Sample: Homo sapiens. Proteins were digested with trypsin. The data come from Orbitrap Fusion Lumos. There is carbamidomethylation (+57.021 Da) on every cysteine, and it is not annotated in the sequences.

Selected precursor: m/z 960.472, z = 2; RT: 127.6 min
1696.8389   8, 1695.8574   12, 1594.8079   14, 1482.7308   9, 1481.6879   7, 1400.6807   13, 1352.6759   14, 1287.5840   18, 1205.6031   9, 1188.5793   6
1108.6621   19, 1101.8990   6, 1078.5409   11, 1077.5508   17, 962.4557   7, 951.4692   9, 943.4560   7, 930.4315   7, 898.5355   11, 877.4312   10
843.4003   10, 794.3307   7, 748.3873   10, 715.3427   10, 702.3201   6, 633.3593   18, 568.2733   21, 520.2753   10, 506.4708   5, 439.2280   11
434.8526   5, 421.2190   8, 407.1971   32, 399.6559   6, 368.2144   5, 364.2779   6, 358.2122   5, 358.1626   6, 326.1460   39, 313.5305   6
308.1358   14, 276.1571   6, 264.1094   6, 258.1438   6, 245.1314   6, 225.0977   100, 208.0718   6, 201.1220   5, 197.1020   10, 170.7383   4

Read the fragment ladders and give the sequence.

For precursor m/z 960.472 and charge 2+: neutral mass 1918.929 Da.

y ladder as read from the C-terminus, with water plus a proton (19.018) as the base:
y2 276.1571: +257.1393 = a gap consistent with E + K, or R + T
y3 407.1971: +131.0400 = M
y4 520.2753: +113.0782 = L/I
y5 633.3593: +113.0840 = L/I
y6 748.3873: +115.0280 = D
y7 877.4312: +129.0439 = E
y9 1077.5508: +200.1196 = a gap consistent with L/I + S, or T + V
y10 1205.6031: +128.0523 = Q
y11 1352.6759: +147.0728 = F
y13 1594.8079: +242.1320 = a gap consistent with E + L/I, or K + N
y14 1695.8574: +101.0495 = T
Gap from the last y ion to MH+: 224.08 = a gap consistent with H + S

b ladder from the N-terminus, baseline proton = 1.007:
b2 225.0977: +224.0904 = a gap consistent with H + S
b3 326.1460: +101.0483 = T
b4 439.2280: +113.0820 = L/I
b5 568.2733: +129.0453 = E
b6 715.3427: +147.0694 = F
b7 843.4003: +128.0576 = Q
b8 930.4315: +87.0312 = S
b 1287.5840: +357.1525 = a gap that this step does not resolve
b 1400.6807: +113.0967 = L/I

Between the cleavages of b 930.4315 and y 877.4312, by the precursor mass: 113.08 = L/I

These singly charged ions give only part of the sequence: (224.0904 Da)TLEFQSLEDLLM(257.1393 Da). L = Leu or Ile.

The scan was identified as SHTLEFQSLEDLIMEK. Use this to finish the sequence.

224.0904: SH, 224.091 by calculation
257.1393: EK, 257.138 by calculation
Whole peptide: calculated 1918.935 Da, measured 1918.929.

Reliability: 99%
Assignments: b2 (225.0977); b3 (326.1460); y3 (407.1971); b5 (568.2733); b11 (1287.5840); y5 (633.3593); y9 (1077.5508); b3-H2O (308.1358); y11 (1352.6759); y13 (1594.8079); b12 (1400.6807); y14 (1695.8574); b4 (439.2280); y7 (877.4312); y4 (520.2753); a2 (197.1020); b6 (715.3427); y6 (748.3873); b7 (843.4003); y10 (1205.6031); precursor-H2O²⁺ (951.4692); b4-H2O (421.2190); b8 (930.4315); LED internal (358.1626); y10-NH3 (1188.5793); y2 (276.1571); IM internal (245.1314); y2-H2O (258.1438); SL internal (201.1220)